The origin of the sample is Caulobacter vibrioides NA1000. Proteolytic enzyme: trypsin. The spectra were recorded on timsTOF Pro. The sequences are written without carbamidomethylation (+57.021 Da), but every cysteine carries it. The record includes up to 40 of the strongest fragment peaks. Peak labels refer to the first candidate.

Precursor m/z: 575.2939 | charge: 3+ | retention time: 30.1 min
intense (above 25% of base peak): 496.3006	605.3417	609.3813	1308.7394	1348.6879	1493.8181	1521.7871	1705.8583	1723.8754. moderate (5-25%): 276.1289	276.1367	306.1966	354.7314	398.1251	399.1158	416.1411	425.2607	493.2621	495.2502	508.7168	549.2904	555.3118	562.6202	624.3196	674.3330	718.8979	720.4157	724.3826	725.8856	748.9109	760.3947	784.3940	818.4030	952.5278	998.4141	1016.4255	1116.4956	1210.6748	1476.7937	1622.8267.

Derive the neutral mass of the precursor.
First m/z − 1.00728, then × 3: 1722.860 Da.

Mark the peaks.
  425.2607 y3 +HLR
  496.3006 y4 +A
  609.3813 y5 +I
  354.7314 y6 2+ +V
  952.5278 y8 +DE
  605.3417 y10 2+ +TR
  1308.7394 y11 +V
  718.8979 y12 2+ +Q
  1493.8181 y13 +G
  416.1411 b4
  1016.4255 b9
  508.7168 b9 2+
  1476.7937 y13-NH3
  398.1251 b4-H2O
  399.1158 b4-NH3
  998.4141 b9-H2O
  1723.8754 precursor

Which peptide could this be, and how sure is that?
DDGQVTRDEVIAHLR
How sure: very high, 99%

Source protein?
PEP phosphonomutase related enzyme (CCNA_01980, A0A0H3CAU0), residues 57 to 71.

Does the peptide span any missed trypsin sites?
1: after R7.